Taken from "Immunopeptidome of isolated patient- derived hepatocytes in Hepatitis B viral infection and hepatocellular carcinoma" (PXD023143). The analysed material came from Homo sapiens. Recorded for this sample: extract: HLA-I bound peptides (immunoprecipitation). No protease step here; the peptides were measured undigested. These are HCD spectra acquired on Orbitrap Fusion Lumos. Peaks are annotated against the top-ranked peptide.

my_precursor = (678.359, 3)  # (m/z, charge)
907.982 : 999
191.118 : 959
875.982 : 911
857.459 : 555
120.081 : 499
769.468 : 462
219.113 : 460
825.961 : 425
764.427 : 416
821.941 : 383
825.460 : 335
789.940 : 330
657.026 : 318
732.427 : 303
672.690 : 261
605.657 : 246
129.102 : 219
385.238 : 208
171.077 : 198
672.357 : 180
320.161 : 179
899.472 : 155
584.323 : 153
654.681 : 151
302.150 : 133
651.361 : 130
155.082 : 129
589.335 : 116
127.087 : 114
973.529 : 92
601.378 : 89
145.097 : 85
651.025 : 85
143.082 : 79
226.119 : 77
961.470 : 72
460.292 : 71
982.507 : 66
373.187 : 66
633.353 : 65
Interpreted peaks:
ion	m/z
y5+	601.378
y7+	769.468
y7++	385.238
y9+	973.529
y14++	764.427
y15++	821.941
y16++	857.459
y17++	907.982
y17+++	605.657
y18+++	654.681
b2+	219.113
b3+	320.161
b9+	961.470
y8-NH3+	899.472
y14-CH4SO++	732.427
y15-CH4SO++	789.940
y16-CH4SO++	825.460
y17-CH4SO++	875.982
b3-H2O+	302.150
b4-H2O+	373.187
a2+	191.118
p-CH4SO+++	657.026
p-H2O+++	672.357
p-NH3+++	672.690
imm. F	120.081
y16-CH4SO++ M+1	825.961
Possible peptides: {"AFTADGERLVGM[Oxidation]PAKRQAV": "strong"}
Elemental formula: C87H145N27O27S; Calculated mass: 2032.0524 Da; Explained intensity: 85%; Bonds covered: 9 of 18; Protein's organism: Homo sapiens; Residues whose order the peaks leave open: G6-L9, G11-M12, P13-A14, K15-V19